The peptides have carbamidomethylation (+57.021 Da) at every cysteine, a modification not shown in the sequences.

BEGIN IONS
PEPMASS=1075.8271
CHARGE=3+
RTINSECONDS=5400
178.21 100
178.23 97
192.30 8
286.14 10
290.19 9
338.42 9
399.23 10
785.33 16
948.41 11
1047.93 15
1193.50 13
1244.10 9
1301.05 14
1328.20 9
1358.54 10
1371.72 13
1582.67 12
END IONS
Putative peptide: LGDLLISQFSGPSAEQMCK[GG]TYSEFCSR
Confidence: highly likely
Chemical formula: C137H213N37O47S3 | Calculated mass: 3224.4577 Da | Precursor error: +0.6 ppm | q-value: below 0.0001 | From protein: Rho guanine nucleotide exchange factor 2 (ARHGEF2, Q92974) | Neutral mass: 3224.459 Da | Order taken from the database: L1-D3, S7-Q8, F9-G11, P12-Q16, M17-Y21, S22-R27
Peak identities: 286.14 is b3; 399.23 is b4; 785.33 is y6; 1047.93 is y16 2+; 1193.50 is y19 2+; 1301.05 is y21 2+; 1582.67 is y11

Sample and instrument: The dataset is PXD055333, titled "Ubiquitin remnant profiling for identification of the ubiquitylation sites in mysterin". Sampled organism(s): Homo sapiens. Sample details: strain: HEK293T; material: cells; genotype: mysterin wild type overexpression; extract: K-ε-GG ubiquitin remnant peptide enrichment. The proteins underwent trypsin digestion. Setup: Orbitrap Fusion Lumos, HCD.